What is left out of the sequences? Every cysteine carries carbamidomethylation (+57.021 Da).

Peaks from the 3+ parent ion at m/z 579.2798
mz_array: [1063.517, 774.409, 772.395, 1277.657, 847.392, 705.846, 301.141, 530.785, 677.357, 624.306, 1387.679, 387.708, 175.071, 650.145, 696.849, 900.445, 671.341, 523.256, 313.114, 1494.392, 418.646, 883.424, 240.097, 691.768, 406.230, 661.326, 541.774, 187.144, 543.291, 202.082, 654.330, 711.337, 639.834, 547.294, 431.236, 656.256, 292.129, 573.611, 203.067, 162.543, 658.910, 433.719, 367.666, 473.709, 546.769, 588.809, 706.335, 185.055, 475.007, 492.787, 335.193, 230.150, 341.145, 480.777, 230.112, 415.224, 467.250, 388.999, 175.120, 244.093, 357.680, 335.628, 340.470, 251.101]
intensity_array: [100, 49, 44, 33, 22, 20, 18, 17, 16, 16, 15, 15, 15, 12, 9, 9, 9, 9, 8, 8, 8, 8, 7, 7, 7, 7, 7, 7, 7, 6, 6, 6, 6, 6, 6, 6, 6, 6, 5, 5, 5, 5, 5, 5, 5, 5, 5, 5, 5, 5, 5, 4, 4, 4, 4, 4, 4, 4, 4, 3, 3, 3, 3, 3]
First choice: DSQQTIYQTQHATSK
Confidence: 99%
Molecular formula: C72H114N22O28 | Precursor mass error: +0.2 ppm | Bond coverage: 10 of 14 | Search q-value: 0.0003 | Neutral mass: 1734.818 Da
Matched peaks: 175.071 (a2); 185.055 (b2-H2O); 203.067 (b2); 230.112 (QT internal); 292.129 (YQ internal); 313.114 (b3-H2O); 335.193 (y3); 406.230 (y4); 523.256 (y9-H2O²⁺); 543.291 (y5); 573.611 (precursor-NH3³⁺); 588.809 (y10²⁺); 654.330 (y6-NH3); 671.341 (y6); 772.395 (y7); 883.424 (y8-NH3); 900.445 (y8); 1063.517 (y9); 1277.657 (y11); 1387.679 (y12-H2O)

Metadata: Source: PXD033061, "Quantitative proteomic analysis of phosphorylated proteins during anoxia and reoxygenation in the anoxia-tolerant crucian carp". Source species: Carassius carassius. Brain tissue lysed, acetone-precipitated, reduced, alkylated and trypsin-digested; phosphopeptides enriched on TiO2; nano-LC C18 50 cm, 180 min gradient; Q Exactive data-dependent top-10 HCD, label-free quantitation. Recorded for this sample: material: brain; extract: phosphopeptides (TiO2 enrichment). Proteins were proteolysed with trypsin. Which instrument? Q Exactive.